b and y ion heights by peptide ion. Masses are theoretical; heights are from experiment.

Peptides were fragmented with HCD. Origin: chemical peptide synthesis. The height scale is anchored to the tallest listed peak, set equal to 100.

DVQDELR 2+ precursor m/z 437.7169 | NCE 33
660.331:100.0 y5
532.273:43.4 y4
288.203:42.5 y2
175.119:38.9 y1
417.246:35.7 y3
215.103:13.7 b2
343.161:1.4 b3
330.669:0.9 y5^2
759.400:0.8 y6

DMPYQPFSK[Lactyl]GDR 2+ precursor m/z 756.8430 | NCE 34
878.437:100.0 y7
1006.495:14.4 y8
1266.611:13.7 y10
1169.559:12.0 y9
175.119:9.4 y1
634.315:8.4 y5
247.075:4.4 b2
781.384:4.0 y6
347.167:3.7 y3
633.809:3.2 y10^2
344.127:2.6 b3
439.722:2.5 y7^2
547.283:2.4 y4
507.191:1.0 b4
635.249:0.6 b5

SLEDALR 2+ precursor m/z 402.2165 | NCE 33
175.119:100.0 y1
288.203:34.4 y2
716.394:12.8 y6
201.123:6.2 b2
603.310:5.9 y5
359.240:5.4 y3
474.267:4.1 y4

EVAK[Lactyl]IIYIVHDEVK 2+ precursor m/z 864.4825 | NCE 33
1115.609:100.0 y9
1002.525:76.3 y8
1228.694:63.1 y10
627.310:59.6 y5
726.378:42.1 y6
500.271:34.8 b4
229.118:32.1 b2
839.462:25.1 y7
490.251:18.5 y4
613.356:15.6 b5
147.113:12.7 y1
1499.847:11.8 y12
1428.810:10.9 y11
246.181:9.8 y2
300.155:6.5 b3
714.909:4.9 y11^2
726.440:4.5 b6
889.503:4.4 b7
1353.741:4.3 b11
750.427:4.2 y12^2
375.224:3.5 y3
1482.784:2.1 b12
614.850:1.8 y10^2

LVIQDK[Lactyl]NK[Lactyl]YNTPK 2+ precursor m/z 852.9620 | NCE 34
213.160:100.0 b2
1251.622:78.8 y9
244.166:73.0 y2
1379.680:44.7 y10
622.320:41.8 y5
936.479:41.7 y7
1136.595:33.4 y8
345.213:26.6 y3
459.256:26.0 y4
1492.764:25.4 y11
822.436:24.4 y6
147.113:12.2 y1
326.244:9.9 b3
1083.604:4.0 b8
690.344:3.9 y10^2
454.302:2.9 b4
568.801:2.5 y8^2
746.886:2.4 y11^2
1591.833:1.9 y12
569.329:1.8 b5
883.488:1.4 b7
769.445:1.3 b6

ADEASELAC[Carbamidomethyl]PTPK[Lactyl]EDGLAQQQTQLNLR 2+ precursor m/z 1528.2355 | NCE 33
1369.755:100.0 y12
316.114:81.6 b3
1199.649:72.6 y10
402.246:64.8 y3
872.495:55.8 y7
643.389:52.9 y5
744.436:51.7 y6
515.330:47.7 y4
288.203:45.3 y2
175.119:43.9 y1
1000.553:43.3 y8
716.310:43.1 b7
387.151:40.1 b4
1910.993:39.9 y16
1128.612:33.9 y9
603.226:33.8 b6
787.347:27.6 b8

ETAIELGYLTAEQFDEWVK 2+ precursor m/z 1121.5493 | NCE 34
302.135:100.0 b3
1252.584:87.8 y10
1585.753:64.1 y13
1365.668:52.2 y11
415.219:49.7 b4
1151.537:46.0 y9
561.303:45.6 y4
823.398:37.5 y6
432.261:34.4 y3
1080.500:33.5 y8
676.330:32.2 y5
1528.732:29.8 y12
544.261:29.3 b5
1698.837:23.9 y14
951.457:23.3 y7
147.113:23.1 y1
246.181:22.3 y2
231.098:19.3 b2
877.430:13.7 b8
1827.880:12.2 y15
714.367:10.3 b7
657.345:5.4 b6
1091.562:3.4 b10
1681.796:3.1 b15

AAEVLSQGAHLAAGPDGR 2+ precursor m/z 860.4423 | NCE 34
175.119:100.0 y1
1236.608:22.5 y13
272.124:21.9 b3
232.140:21.3 y2
1021.517:17.2 y11
643.316:12.8 y7
1349.692:11.7 y14
756.389:11.4 b8
756.400:11.4 y8
893.459:10.8 y9
501.242:10.7 y5
371.193:10.3 b4
572.279:9.7 y6
143.081:8.8 b2
773.386:8.0 b17^2
964.485:7.9 b10
964.496:7.9 y10
1149.576:6.8 y12
1077.569:4.2 b11
618.808:2.6 y13^2
484.277:2.5 b5
789.405:2.3 y16^2
447.233:2.0 y9^2
444.220:2.0 y4
347.167:1.9 y3

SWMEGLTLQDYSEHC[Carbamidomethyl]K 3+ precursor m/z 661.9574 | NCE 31
274.119:100.0 b2
147.113:38.7 y1
444.202:27.5 y3
1066.426:27.2 y8
938.367:22.6 y7
307.143:18.4 y2
823.340:15.1 y6
640.782:14.5 y10^2
1280.558:12.2 y10
855.877:12.2 y14^2
725.835:11.2 y12^2
1179.510:10.1 y9
660.277:10.0 y5
790.357:9.9 y13^2
405.159:5.4 b3
1450.663:3.7 y12
805.355:3.6 b7
469.687:2.2 y7^2
412.174:2.1 y6^2
704.307:0.9 b6
697.324:0.7 y11^2
591.223:0.5 b5
1579.706:0.4 y13
919.380:0.3 b15^2

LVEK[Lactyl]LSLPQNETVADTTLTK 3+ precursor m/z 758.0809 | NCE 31
749.404:100.0 y7
949.520:68.8 y9
848.472:34.4 y8
709.362:32.9 y13^2
213.160:31.8 b2
855.519:29.2 b7
248.160:28.5 y2
1192.606:22.6 y11
678.367:17.8 y6
1078.563:16.3 y10
742.435:15.2 b6
563.340:15.0 y5
655.403:14.6 b5
342.202:10.9 b3
462.292:10.1 y4
765.904:10.1 y14^2
361.245:9.3 y3
147.113:9.0 y1
597.840:4.9 b10^2
660.836:3.6 y12^2
712.885:3.6 b12^2
371.721:3.3 b6^2
1030.542:2.3 y18^2
662.361:1.8 b11^2
271.663:1.7 b4^2
956.499:1.5 b17^2
855.451:1.1 b15^2

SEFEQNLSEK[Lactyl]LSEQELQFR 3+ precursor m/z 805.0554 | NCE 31
1036.506:100.0 y8
217.082:42.4 b2
820.431:40.7 y6
322.187:38.5 y2
563.330:36.5 y4
692.373:35.2 y5
1149.590:33.8 y9
175.119:33.7 y1
450.246:30.4 y3
949.474:20.8 y7
848.378:15.3 b7
493.193:10.1 b4
364.150:9.8 b3
735.294:8.4 b6
1064.453:7.9 b9
675.357:6.1 y10^2
621.251:6.1 b5
935.411:3.8 b8
1349.706:3.8 y10
410.719:3.5 y6^2
1565.781:3.0 y12
1478.749:1.9 y11
1264.569:1.8 b10
1464.685:1.5 b12
1046.490:1.0 b17^2
732.846:0.4 b12^2